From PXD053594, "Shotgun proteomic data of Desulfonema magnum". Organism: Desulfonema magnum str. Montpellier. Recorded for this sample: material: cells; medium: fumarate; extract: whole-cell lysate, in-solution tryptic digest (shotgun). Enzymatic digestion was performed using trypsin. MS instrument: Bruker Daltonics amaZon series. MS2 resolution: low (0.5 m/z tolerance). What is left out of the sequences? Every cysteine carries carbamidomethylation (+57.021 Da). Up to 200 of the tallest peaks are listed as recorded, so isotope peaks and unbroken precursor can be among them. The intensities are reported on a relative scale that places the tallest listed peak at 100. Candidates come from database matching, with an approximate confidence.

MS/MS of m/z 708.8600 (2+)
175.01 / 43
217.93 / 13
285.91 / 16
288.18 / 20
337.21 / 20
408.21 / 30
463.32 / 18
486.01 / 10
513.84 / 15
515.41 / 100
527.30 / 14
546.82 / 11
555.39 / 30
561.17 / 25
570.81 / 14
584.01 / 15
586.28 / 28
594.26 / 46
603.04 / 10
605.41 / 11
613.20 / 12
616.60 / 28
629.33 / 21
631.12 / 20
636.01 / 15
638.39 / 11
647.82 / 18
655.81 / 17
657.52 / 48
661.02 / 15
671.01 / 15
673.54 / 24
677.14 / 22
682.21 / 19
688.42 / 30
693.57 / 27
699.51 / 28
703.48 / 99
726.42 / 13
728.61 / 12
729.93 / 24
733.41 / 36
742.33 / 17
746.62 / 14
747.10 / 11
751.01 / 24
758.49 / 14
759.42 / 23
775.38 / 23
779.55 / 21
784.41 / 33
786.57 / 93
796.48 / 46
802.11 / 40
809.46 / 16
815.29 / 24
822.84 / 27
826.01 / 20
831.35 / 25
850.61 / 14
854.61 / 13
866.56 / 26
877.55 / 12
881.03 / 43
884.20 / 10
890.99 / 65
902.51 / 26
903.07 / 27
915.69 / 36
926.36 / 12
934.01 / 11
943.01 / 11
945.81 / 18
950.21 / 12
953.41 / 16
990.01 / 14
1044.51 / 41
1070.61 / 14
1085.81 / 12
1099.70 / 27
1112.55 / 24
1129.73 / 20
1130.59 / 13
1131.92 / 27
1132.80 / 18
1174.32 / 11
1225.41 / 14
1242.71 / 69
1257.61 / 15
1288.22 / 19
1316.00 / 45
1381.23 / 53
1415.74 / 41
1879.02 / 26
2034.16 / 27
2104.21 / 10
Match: DGISEEEAANILR
Est. probability: 0.99
Also possible: nothing close
Chemical formula: C58H97N17O24
Calculated monoisotopic mass: 1415.6892 Da
Error: +11.4 ppm
Matched intensity: 26%
Bond coverage: 8 of 12
Order not fixed by the main ion series: D1-S4, N10-I11
Peak annotations:
m/z 175.01: y1
m/z 288.18: y2
m/z 515.41: y4
m/z 586.28: y5
m/z 613.20: b6-H2O
m/z 657.52: y6
m/z 742.33: b7-H2O
m/z 786.57: y7
m/z 831.35: b8
m/z 902.51: b9
m/z 915.69: y8
m/z 1044.51: y9
m/z 1112.55: b11-NH3
m/z 1129.73: b11
m/z 1130.59: b11 isotope
m/z 1242.71: b12